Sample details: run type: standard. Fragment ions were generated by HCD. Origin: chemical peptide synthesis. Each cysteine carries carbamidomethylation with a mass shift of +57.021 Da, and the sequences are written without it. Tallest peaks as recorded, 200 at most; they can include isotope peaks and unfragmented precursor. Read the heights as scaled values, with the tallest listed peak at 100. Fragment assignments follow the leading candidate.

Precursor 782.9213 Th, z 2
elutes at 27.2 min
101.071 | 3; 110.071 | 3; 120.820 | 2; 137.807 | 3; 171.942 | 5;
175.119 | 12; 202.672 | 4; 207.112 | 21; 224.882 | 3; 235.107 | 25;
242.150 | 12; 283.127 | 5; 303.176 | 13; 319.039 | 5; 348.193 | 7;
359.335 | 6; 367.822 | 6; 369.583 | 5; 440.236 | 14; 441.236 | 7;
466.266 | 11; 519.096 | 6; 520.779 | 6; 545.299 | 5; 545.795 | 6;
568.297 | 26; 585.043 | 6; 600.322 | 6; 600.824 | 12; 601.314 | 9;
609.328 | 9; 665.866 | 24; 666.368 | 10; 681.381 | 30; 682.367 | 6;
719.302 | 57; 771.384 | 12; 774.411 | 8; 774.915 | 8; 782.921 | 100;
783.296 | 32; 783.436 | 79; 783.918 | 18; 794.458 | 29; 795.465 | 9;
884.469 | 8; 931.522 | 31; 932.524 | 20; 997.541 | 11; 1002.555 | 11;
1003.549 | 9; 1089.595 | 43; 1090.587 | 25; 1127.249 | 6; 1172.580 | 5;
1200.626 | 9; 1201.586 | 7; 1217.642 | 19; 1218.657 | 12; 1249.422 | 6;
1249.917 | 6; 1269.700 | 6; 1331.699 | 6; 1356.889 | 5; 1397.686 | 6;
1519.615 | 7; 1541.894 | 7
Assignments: parent 2+ = 782.92, y9 = 1089.60, y7 = 931.52, y5 = 681.38, y6 = 794.46, y4 = 568.30, b2 = 235.11, y11 2+ = 665.87, a2 = 207.11, y7 iso1 = 932.52, y10 = 1217.64, y3 = 440.24, y2 = 303.18, y10-NH3 2+ = 600.82, b7 = 771.38, y1 = 175.12, IQ internal = 242.15, y8 = 1002.56, y7 2+ = 466.27, b9 = 997.54, y11 2+ iso1 = 666.37, y10 2+ = 609.33, y6 iso1 = 795.47, y10-NH3 = 1200.63, parent-NH3 2+ = 774.41, parent-NH3 2+ iso1 = 774.92, b8 = 884.47, y3 iso1 = 441.24, b3 = 348.19, y10-H2O 2+ = 600.32, y9 2+ = 545.30, imm H = 110.07, imm Q = 101.07
Best hit: SFIQSAHLIQHQR (0.99)
Formula: C69H109N23O19
Precursor mass error: +0.7 ppm
Bond coverage: 11 of 12
Observed mass: 1563.828 Da
Order taken from the database: S1-F2